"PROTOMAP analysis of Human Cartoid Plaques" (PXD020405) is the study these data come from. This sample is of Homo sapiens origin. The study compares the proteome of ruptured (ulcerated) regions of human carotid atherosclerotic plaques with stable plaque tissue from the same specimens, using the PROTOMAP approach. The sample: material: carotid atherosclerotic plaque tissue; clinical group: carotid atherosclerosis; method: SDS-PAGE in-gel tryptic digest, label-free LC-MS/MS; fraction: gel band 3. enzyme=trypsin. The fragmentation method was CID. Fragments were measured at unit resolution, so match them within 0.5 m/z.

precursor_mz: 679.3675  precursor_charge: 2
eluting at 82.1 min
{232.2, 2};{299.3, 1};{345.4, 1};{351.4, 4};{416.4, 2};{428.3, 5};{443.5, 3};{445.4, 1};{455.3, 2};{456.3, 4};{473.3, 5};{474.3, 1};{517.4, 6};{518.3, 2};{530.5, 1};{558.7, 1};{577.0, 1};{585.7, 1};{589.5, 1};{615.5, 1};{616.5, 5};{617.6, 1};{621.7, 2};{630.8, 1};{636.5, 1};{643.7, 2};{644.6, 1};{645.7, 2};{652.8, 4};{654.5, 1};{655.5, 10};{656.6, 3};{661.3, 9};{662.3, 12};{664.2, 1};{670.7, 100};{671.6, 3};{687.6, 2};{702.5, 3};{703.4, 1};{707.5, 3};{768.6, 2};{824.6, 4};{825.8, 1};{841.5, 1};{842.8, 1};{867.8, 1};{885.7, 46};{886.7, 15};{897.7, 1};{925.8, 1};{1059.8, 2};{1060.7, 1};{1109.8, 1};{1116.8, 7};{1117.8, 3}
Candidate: QLGC(+71.04)PTAVTAIGR
P(correct): 0.90
Modified residues: propionamide on C4; Chemical formula: C57H100N18O18S; Calculated mass: 1356.7184 Da; Mass error: +1.5 ppm; Cleavages seen: 5 of 12; Protein: Scavenger receptor cysteine-rich type 1 protein M130 (CD163, Q86VB7); Position in protein: 306-318; Organism: Homo sapiens; Residues whose order the peaks leave open: Q1-L2, G3-C4, P5-T6, T9-R13
Assignments: y5+ at 517.4, y6+ at 616.5, y7+ at 687.6, y9+ at 885.7, y9++ at 443.5, y11+ at 1116.8, b4+ at 473.3, b4-H2O+ at 455.3, b4-NH3+ at 456.3, b8-NH3+ at 824.6, parent-H2O++ at 670.7, b4+ isotope at 474.3, y5+ isotope at 518.3, y6+ isotope at 617.6, b8-NH3+ isotope at 825.8, y9+ isotope at 886.7, y11+ isotope at 1117.8